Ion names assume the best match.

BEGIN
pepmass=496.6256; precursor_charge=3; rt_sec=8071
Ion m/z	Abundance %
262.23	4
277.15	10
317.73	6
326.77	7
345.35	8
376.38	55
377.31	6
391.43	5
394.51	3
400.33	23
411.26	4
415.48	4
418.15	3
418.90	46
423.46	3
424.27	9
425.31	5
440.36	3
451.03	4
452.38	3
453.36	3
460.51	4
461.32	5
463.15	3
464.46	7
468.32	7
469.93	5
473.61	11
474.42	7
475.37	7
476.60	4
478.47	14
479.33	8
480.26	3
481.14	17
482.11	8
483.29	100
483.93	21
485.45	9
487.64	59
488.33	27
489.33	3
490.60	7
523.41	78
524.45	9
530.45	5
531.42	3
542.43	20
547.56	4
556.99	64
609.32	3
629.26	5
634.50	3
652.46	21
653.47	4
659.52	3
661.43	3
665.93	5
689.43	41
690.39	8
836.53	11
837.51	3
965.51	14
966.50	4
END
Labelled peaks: 345.35 [b5++]; 376.38 [y1]; 377.31 [y1 isotope]; 400.33 [y4++]; 418.90 [b6++]; 483.29 [b7++]; 523.41 [y2]; 530.45 [y6++]; 542.43 [b4]; 556.99 [b8++]; 652.46 [y3]; 653.47 [y3 isotope]; 689.43 [b5]; 690.39 [b5 isotope]; 836.53 [b6]; 837.51 [b6 isotope]; 965.51 [b7]; 966.50 [b7 isotope]
Peptide matches:
- [TMT6plex]-GAAIFFEFK[TMT6plex] - 0.99
Cleavages seen: 6 of 8; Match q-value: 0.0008; From protein: Axin interactor, dorsalization-associated protein (AIDA, Q96BJ3); Position in protein: 236-244; Protein's organism: Homo sapiens; Neutral mass: 1486.855 Da

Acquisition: Biological source: Homo sapiens. Digestion protease: trypsin. Fragment spectra were generated by CID and measured on Orbitrap Fusion Lumos. Fragment m/z values are accurate only to about 0.5.